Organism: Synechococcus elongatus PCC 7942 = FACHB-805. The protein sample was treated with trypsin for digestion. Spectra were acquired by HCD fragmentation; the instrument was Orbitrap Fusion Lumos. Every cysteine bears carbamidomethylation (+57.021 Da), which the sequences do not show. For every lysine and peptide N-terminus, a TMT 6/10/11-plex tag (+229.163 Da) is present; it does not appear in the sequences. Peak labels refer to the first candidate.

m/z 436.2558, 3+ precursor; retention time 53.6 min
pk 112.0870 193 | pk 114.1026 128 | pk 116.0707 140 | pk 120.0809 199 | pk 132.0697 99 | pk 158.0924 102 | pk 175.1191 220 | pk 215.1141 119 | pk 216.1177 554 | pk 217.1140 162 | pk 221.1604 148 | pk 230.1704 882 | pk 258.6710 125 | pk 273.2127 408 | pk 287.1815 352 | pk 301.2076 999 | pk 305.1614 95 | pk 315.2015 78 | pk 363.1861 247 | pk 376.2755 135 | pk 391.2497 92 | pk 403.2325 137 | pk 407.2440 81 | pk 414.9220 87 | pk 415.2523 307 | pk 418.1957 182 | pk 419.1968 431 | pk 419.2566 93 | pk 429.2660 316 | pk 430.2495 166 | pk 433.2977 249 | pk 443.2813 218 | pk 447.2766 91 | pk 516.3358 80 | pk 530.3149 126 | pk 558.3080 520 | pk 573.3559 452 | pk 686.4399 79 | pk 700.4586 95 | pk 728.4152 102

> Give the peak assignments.
376.2755	y1
433.2977	y2
301.2076	b1
429.2660	b2
516.3358	y3-CH4SO
573.3559	y4-CH4SO
686.4399	y5-CH4SO
273.2127	a1
414.9220	prec-CH4SO+++
430.2495	prec-H2O+++
230.1704	tag ion

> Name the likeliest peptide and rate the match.
AQQLGM(+15.99)GK
Confidence in the match: almost certain

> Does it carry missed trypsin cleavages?
There are none.

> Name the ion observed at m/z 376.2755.
m/z: 376.2755 | Ion: y1 | Description: the last residue (K), charge 1+

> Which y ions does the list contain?
y1 and y2.

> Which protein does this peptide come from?
IMP dehydrogenase related 2 (Synpcc7942_1831, Q31M58), residues 380 to 387 (other genes whose proteins hold it: 1).